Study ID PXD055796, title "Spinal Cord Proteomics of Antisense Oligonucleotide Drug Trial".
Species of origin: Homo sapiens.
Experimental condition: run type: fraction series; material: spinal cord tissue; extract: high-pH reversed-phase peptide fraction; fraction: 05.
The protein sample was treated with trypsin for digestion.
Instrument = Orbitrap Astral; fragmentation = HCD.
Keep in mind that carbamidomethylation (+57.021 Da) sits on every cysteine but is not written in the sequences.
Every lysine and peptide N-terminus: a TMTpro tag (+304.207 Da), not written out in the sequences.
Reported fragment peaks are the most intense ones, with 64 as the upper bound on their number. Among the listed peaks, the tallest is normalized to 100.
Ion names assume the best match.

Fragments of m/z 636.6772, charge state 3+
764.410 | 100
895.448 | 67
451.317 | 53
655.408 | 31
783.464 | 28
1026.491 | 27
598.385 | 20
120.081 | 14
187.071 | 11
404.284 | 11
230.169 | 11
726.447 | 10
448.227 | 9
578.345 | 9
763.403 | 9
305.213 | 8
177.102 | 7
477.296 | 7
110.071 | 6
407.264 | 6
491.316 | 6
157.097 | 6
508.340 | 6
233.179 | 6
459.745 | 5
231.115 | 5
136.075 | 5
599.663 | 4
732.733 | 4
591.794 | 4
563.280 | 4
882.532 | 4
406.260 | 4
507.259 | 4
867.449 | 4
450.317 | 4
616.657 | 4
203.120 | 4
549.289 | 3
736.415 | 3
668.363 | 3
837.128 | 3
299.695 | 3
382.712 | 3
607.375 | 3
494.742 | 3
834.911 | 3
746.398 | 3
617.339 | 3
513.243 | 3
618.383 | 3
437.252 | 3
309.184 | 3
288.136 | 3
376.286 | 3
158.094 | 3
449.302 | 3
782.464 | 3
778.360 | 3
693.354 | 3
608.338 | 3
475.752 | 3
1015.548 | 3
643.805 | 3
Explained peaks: 726.447 y7+, 783.464 y8+ +G, 882.532 y9+ +V, 404.284 b1+ +V, 491.316 b2+ +S, 578.345 b3+ +S, 764.410 b5+ +GE, 895.448 b6+ +M, 1026.491 b7+ +M, 867.449 b15++, 158.094 y1-NH3+, 746.398 b5-H2O+, 376.286 a1+, 736.415 a5+, 157.097 int VG, 187.071 int GE, 203.120 int MV-CO, 231.115 int MV, 288.136 int MVG, 305.213 intact tag
Top hit: VSSGEMMVGGLAPGRR, probability 90%
Mods: only the fixed ones; Chemical formula: C73[13C]7H139N23[15N]2O24S2; Monoisotopic mass: 1907.0042 Da; Mass error: +2.9 ppm; Explained intensity: 52%; Backbone bonds with an ion: 9 of 15; Organism: Homo sapiens; Precursor neutral mass: 1907.010 Da; Termini: one end was not made by the enzyme